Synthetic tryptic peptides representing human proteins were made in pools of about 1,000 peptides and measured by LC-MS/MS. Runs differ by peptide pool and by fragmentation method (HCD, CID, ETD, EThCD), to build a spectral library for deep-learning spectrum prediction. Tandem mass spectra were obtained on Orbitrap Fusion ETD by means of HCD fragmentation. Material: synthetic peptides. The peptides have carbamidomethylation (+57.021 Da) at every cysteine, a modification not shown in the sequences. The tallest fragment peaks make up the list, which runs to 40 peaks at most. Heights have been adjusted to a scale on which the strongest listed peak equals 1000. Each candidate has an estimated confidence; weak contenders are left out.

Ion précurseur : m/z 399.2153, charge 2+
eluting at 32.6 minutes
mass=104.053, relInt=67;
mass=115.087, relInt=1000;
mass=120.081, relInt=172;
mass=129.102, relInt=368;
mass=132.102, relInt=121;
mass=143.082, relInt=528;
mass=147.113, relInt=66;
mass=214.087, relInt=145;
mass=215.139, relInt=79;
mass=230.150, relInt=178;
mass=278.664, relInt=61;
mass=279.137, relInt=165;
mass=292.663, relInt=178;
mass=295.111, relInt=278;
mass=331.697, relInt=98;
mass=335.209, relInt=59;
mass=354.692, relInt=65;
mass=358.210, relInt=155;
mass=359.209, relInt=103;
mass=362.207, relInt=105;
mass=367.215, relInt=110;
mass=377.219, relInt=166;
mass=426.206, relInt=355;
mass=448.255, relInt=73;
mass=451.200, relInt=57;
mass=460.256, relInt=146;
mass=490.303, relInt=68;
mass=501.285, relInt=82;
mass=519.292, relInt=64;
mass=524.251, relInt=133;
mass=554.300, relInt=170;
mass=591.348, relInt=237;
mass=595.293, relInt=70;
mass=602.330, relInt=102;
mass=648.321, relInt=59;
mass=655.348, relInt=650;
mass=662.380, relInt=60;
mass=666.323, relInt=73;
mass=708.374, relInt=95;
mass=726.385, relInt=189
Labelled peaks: y1 +L at 132.102; y2 +M[+15.9949] at 279.137; y3 +F at 426.206; y4 +K at 554.300; y5 +T at 655.348; y6 +A at 726.385; b2 +AA at 143.082; b5 +TKF at 519.292; b6 +M[+15.9949] at 666.323; y2-CH4SO at 215.139; y3-CH4SO at 362.207; y4-CH4SO at 490.303; y5-CH4SO at 591.348; y6-H2O at 708.374; y6-H2O²⁺ at 354.692; b5-H2O at 501.285; b6-CH4SO at 602.330; b6-H2O at 648.321; a2 at 115.087; precursor-CH4SO²⁺ at 367.215; int TK at 230.150; int FM[+15.9949] at 295.111; int TKF-H2O at 359.209; int TKF at 377.219; int ATKF at 448.255; int TKFM[+15.9949] at 524.251; imm M at 104.053; imm F at 120.081
Candidate: AATKFM[+15.9949]L (99%)
Formula: C36H60N8O10S
Calculated monoisotopic mass: 796.4153 Da
Intensity explained: 79%
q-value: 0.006
Measured neutral mass: 796.416 Da
Termini: one end was not made by the enzyme